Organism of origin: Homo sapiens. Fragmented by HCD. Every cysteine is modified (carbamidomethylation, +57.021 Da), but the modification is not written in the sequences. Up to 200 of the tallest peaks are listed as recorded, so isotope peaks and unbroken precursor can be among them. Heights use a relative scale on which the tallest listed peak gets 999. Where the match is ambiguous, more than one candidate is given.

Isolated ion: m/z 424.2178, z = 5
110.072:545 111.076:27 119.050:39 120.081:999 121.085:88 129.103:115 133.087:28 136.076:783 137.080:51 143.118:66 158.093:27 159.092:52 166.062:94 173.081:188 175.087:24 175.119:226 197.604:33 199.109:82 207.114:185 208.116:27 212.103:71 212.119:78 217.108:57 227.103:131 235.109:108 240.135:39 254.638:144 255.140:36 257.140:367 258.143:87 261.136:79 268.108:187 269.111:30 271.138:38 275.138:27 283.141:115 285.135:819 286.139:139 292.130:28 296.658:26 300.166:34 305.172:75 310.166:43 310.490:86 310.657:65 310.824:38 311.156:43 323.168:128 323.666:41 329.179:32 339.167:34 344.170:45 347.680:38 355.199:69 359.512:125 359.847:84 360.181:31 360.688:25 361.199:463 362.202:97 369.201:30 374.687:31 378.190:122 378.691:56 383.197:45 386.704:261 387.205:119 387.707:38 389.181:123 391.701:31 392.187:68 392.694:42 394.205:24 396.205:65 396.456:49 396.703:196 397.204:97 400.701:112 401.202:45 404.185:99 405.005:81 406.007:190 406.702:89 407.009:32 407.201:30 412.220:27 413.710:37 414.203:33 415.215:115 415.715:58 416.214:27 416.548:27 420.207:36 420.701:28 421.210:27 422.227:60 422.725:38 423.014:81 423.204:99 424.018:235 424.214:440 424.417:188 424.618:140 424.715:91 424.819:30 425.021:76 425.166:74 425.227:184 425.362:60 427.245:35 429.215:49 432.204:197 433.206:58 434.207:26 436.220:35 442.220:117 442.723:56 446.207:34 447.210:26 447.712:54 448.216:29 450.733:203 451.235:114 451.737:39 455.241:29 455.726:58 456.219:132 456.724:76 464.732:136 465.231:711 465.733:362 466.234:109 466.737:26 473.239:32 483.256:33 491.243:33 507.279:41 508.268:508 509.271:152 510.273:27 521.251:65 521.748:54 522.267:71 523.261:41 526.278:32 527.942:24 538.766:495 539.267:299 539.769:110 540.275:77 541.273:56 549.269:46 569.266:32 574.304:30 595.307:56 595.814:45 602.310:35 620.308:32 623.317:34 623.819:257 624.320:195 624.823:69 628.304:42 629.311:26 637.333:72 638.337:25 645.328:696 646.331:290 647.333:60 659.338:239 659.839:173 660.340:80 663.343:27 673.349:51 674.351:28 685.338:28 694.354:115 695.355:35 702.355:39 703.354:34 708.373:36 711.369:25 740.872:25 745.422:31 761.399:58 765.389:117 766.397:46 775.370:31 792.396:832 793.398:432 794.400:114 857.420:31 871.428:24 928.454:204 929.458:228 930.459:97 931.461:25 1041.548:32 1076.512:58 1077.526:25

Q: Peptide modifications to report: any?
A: No reportable modification.

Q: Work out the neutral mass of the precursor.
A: The calculation (m/z − 1.00728) × 5 returns 2116.053 Da.

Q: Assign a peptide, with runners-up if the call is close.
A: PEKPNAYAGIFHFHFWR [confident]

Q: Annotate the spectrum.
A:
m/z 110.072: imm. H
m/z 111.076: imm. H 13C
m/z 120.081: imm. F
m/z 121.085: imm. F 13C
m/z 136.076: imm. Y
m/z 137.080: imm. Y 13C
m/z 158.093: y1-17
m/z 159.092: imm. W
m/z 175.119: y1
m/z 199.109: a2
m/z 207.114: internal AY-28
m/z 208.116: internal AY-28 13C
m/z 212.103: internal PN
m/z 227.103: b2
m/z 235.109: internal AY
m/z 254.638: y3^2+
m/z 255.140: y3^2+ 13C
m/z 257.140: internal FH-28
m/z 258.143: internal FH-28 13C
m/z 275.138: b5-17^2+
m/z 283.141: internal PNA
m/z 285.135: internal FH
m/z 286.139: internal FH 13C
m/z 292.130: internal YAG
m/z 310.166: b6-18^2+
m/z 310.490: y6^3+
m/z 310.657: b6-17^2+
m/z 310.824: y6^3+ 13C
m/z 311.156: y6^3+ 13C2
m/z 323.168: y4^2+
m/z 323.666: y4^2+ 13C
m/z 344.170: y2-17
m/z 355.199: b3
m/z 359.512: y7^3+
m/z 359.847: y7^3+ 13C
m/z 360.181: y7^3+ 13C2
m/z 361.199: y2
m/z 362.202: y2 13C
m/z 391.701: b7-18^2+
m/z 392.187: b7-17^2+
m/z 396.703: y5^2+
m/z 397.204: y5^2+ 13C
m/z 400.701: b7^2+
m/z 401.202: b7^2+ 13C
m/z 432.204: internal FHF
m/z 433.206: internal FHF 13C
m/z 434.207: internal FHF 13C2
m/z 436.220: b8^2+
m/z 446.207: internal PNAY
m/z 455.241: internal GIFH
m/z 455.726: b9-18^2+
m/z 456.219: b9-17^2+
m/z 456.724: b9-17^2+ 13C
m/z 464.732: b9^2+
m/z 465.231: y6^2+
m/z 465.733: y6^2+ 13C
m/z 466.234: y6^2+ 13C2
m/z 466.737: y6^2+ 13C3
m/z 491.243: y3-17
m/z 508.268: y3
m/z 509.271: y3 13C
m/z 510.273: y3 13C2
m/z 538.766: y7^2+
m/z 539.267: y7^2+ 13C
m/z 539.769: y7^2+ 13C2
m/z 540.275: y7^2+ 13C3
m/z 549.269: b5-17
m/z 569.266: internal FHFH
m/z 595.307: y8^2+
m/z 620.308: b6-17
m/z 623.819: y9^2+
m/z 624.320: y9^2+ 13C
m/z 624.823: y9^2+ 13C2
m/z 628.304: y4-17
m/z 629.311: y4-17 13C
m/z 637.333: b6
m/z 638.337: b6 13C
m/z 645.328: y4
m/z 646.331: y4 13C
m/z 647.333: y4 13C2
m/z 659.338: y10^2+
m/z 659.839: y10^2+ 13C
m/z 660.340: y10^2+ 13C2
m/z 663.343: b12^2+
m/z 740.872: y11^2+
m/z 775.370: y5-17
m/z 792.396: y5
m/z 793.398: y5 13C
m/z 794.400: y5 13C2
m/z 871.428: b8
m/z 928.454: b9
m/z 929.458: y6
m/z 930.459: y6 13C
m/z 931.461: y6 13C2
m/z 1041.548: b10

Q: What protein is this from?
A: Calpain-5 (CAPN5, O15484), residues 111 to 127.